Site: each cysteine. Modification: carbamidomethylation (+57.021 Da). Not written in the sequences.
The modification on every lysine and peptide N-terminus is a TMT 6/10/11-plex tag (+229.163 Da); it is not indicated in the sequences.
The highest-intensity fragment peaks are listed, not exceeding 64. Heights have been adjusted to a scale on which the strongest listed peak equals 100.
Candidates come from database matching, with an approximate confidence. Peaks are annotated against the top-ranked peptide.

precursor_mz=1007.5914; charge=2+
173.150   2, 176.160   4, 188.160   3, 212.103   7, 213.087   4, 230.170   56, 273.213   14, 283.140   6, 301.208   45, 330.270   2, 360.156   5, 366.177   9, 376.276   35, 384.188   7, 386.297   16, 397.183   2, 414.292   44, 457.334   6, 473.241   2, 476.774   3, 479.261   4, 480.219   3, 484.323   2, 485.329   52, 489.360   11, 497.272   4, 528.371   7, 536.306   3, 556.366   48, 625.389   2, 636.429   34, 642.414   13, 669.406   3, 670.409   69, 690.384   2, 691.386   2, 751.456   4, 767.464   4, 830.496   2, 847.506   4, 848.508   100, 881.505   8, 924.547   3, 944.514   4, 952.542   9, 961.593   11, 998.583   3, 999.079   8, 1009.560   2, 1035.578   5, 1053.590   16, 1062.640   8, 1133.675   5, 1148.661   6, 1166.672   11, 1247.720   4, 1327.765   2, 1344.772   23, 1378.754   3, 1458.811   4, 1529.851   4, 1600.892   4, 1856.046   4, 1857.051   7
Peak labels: [(376.276, "y1"), (489.360, "y2"), (636.429, "y3"), (751.456, "y4"), (848.508, "y5"), (961.593, "y6"), (1062.640, "y7"), (1133.675, "y8"), (1247.720, "y9"), (1344.772, "y10"), (1458.811, "y11"), (1529.851, "y12"), (1600.892, "y13"), (301.208, "b1"), (414.292, "b2"), (485.329, "b3"), (556.366, "b4"), (670.409, "b5"), (767.464, "b6"), (881.505, "b7"), (952.542, "b8"), (1053.590, "b9"), (1166.672, "b10"), (1378.754, "b12"), (830.496, "y5-H2O"), (1035.578, "b9-H2O"), (1148.661, "b10-H2O"), (273.213, "a1"), (386.297, "a2"), (457.334, "a3"), (528.371, "a4"), (642.414, "a5"), (924.547, "a8"), (998.583, "precursor-H2O++"), (999.079, "precursor-NH3++"), (212.103, "internal NP"), (213.087, "internal PD"), (283.140, "internal ANP"), (360.156, "internal PDF"), (384.188, "internal PNAT"), (397.183, "internal ANPN"), (473.241, "internal IPDF"), (497.272, "internal PNATI"), (230.170, "tag ion")]
Potential peptides:
- AIAANPNATIPDFLK 99%
Mods: only the fixed ones
Chemical formula: C87[13C]8H154N20[15N]2O25
Calculated monoisotopic mass: 2013.1665 Da
Error: +0.9 ppm
Share of listed intensity explained: 91%
Backbone bonds with an ion: 14 of 14
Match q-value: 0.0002
Residues whose order the peaks leave open: none

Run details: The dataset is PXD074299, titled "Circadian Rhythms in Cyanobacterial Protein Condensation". The biological source of the sample is Synechococcus elongatus PCC 7942 = FACHB-805. Conditions of this sample: strain: PCC 7942; time: dusk; extract: insoluble pellet fraction. The digest was prepared with trypsin. Mass spectrometer: Orbitrap Fusion Lumos. Fragmentation method: HCD.